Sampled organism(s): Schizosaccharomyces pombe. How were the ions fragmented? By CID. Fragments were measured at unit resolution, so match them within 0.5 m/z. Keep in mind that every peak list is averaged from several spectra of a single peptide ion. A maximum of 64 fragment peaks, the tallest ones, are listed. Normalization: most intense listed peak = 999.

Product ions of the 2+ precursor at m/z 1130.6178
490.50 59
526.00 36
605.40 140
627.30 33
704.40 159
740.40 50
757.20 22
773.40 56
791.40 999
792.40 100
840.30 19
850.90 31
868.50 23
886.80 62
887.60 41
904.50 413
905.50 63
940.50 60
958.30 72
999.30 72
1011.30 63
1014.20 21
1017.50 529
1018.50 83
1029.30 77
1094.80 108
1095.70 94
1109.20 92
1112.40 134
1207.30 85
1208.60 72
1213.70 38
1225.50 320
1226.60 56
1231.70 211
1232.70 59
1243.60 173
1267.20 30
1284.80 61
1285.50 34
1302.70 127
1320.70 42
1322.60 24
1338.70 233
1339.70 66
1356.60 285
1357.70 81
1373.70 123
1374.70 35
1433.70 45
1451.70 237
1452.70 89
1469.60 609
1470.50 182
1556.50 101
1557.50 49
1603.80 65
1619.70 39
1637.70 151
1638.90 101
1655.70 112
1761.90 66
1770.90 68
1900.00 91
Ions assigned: 605.40 [y5]; 704.40 [y6 +V]; 791.40 [y7 +S]; 904.50 [y8 +L]; 1017.50 [y9 +I]; 1231.70 [y11 +TL]; 1302.70 [y12 +A]; 1373.70 [y13 +A]; 1603.80 [y15 +TE]; 1761.90 [y17 +SA]; 958.30 [b10]; 1029.30 [b11 +A]; 1243.60 [b13 +TL]; 1356.60 [b14 +I]; 1469.60 [b15 +L]; 1655.70 [b17 +SV]; 1770.90 [b18 +D]; 1900.00 [b19 +E]; 773.40 [y7-H2O]; 1213.70 [y11-H2O]; 1284.80 [y12-H2O]; 740.40 [b8-H2O]; 940.50 [b10-H2O]; 1011.30 [b11-H2O]; 1112.40 [b12-H2O]; 1225.50 [b13-H2O]; 1338.70 [b14-H2O]; 1451.70 [b15-H2O]; 1637.70 [b17-H2O]; 792.40 [y7 isotope]; 905.50 [y8 isotope]; 1018.50 [y9 isotope]; 1232.70 [y11 isotope]; 1357.70 [b14 isotope]; 1374.70 [y13 isotope]; 1470.50 [b15 isotope]
Candidates:
  SNAILSATEAATLILSVDETIK: confident
Modifications: none
Chemical formula: C98H170N24O36
Calculated mass: 2259.2210 Da
Bond coverage: 12 of 21
From protein: Probable T-complex protein 1 subunit eta (cct7, P87153)
Position in protein: 505-526